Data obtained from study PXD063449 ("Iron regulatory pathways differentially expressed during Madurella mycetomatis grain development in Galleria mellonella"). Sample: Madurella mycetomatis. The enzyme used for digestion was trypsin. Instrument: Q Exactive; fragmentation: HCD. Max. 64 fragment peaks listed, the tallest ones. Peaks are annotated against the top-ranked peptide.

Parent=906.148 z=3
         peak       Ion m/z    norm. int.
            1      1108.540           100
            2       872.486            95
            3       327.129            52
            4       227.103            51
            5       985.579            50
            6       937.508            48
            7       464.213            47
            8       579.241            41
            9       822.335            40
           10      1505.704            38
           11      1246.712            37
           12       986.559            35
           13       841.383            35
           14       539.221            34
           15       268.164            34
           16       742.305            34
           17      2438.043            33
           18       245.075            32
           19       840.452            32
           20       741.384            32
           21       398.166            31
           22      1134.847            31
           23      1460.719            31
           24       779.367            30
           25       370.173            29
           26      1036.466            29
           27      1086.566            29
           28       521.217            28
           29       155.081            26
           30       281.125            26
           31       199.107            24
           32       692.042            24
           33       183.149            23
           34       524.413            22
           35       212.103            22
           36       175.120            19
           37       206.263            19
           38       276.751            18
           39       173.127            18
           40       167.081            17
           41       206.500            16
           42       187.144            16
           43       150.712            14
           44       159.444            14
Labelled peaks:
  199.11 b4-17^2
  212.10 internal PGG
  268.16 internal LPG
  281.13 y5-18^2
  327.13 internal PGGD
  398.17 internal PGGDA
  464.21 y4
  579.24 y5
  741.38 b7-18
  742.31 y6
  841.38 y7
  872.49 b8
  985.58 b9
  1108.54 y10
  1505.70 y15
Best match: GIDKFPTLLLLPGGDAPGIVYDGEMK, probability 90%
Formula: C125H198N28O37S
Source protein: protein disulfide-isomerase (MMYC01_202408, A0A175W890)
Location: 207-232
Protein's organism: Madurella mycetomatis
Termini: one end was not made by the enzyme
Residues whose order the peaks leave open: G1-L8, P12-A16, P17-I19, G23-K26